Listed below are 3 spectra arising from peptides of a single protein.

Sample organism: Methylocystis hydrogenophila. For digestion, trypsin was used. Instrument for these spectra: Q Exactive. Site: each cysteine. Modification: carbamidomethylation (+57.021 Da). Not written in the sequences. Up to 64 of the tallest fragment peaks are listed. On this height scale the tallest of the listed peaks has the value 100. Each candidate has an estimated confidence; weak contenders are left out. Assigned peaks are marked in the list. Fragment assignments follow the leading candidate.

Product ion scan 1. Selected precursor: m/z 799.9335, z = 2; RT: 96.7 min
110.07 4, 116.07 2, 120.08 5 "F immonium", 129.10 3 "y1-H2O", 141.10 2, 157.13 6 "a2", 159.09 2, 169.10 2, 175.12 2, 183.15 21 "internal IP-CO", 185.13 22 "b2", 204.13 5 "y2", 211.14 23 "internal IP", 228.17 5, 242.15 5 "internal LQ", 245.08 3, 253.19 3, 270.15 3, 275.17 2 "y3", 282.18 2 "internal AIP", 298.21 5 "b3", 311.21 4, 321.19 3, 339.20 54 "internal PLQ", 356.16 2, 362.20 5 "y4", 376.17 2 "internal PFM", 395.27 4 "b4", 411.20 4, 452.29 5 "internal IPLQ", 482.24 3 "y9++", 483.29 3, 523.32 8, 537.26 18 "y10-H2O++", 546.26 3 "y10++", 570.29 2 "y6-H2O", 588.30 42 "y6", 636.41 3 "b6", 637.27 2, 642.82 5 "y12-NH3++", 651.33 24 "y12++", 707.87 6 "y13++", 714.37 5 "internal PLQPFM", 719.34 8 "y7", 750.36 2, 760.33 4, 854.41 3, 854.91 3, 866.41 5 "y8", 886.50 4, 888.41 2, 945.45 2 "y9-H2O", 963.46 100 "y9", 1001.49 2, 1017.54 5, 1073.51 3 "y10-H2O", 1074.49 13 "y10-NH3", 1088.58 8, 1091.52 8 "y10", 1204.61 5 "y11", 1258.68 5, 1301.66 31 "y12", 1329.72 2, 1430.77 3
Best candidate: LAIPLQPFMPESAGK (confidence 99%)

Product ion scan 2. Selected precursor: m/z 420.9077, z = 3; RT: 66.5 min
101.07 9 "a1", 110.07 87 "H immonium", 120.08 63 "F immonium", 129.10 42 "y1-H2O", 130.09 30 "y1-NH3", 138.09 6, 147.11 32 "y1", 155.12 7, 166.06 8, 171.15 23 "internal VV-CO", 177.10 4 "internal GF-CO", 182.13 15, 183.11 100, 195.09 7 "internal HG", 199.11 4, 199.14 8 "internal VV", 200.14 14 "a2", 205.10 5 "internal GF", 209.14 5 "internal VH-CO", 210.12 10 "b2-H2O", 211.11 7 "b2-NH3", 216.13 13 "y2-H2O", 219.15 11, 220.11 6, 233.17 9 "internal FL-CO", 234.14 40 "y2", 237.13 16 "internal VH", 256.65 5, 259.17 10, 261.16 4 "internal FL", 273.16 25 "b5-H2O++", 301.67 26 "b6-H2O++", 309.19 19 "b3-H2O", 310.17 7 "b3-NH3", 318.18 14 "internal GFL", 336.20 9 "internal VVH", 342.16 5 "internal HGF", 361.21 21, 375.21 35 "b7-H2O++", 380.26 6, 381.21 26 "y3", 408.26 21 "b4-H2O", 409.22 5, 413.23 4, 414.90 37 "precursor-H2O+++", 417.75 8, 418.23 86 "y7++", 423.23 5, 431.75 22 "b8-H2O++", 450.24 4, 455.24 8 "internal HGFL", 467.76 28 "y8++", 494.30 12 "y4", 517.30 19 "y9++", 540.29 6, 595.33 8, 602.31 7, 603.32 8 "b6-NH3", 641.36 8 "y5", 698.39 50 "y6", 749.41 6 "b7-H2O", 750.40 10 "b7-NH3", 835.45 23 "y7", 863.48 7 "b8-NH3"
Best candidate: QVVVHGFLFSK (confidence 99%)

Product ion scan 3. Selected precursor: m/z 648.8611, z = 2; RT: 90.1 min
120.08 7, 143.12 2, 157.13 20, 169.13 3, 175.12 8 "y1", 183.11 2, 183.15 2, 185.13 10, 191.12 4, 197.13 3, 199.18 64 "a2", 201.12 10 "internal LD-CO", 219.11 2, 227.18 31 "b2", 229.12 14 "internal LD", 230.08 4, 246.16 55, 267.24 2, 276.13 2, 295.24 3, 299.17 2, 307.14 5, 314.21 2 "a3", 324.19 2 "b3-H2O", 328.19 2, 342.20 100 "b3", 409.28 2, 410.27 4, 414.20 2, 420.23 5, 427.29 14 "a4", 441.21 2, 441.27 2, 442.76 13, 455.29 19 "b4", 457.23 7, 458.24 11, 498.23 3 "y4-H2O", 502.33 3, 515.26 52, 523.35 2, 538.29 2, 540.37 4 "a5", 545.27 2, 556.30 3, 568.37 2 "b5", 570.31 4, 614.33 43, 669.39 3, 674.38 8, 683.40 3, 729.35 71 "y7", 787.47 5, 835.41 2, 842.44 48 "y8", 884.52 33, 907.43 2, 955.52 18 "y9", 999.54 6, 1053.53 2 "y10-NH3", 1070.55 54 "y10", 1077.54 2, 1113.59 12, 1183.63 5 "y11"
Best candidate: LLDLLGVGPDER (confidence 99%)
Likely co-fragmented peptide: AINDPLGDLLTR/2 at m/z 649.36, with 185.13 b2, 299.17 b3, 414.20 b4, 502.33 y4, 674.38 y6, 787.47 y7, 884.52 y8, 999.54 y9, 1113.59 y10

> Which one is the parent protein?
Methionine--tRNA ligase (metG, A0ABX6ENX3, Methylocystis rosea).

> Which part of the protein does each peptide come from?
QVVVHGFLFSK (284-294), LAIPLQPFMPESAGK (453-467), LLDLLGVGPDER (468-479).

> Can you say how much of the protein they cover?
They cover 38 of 512 residues (7%).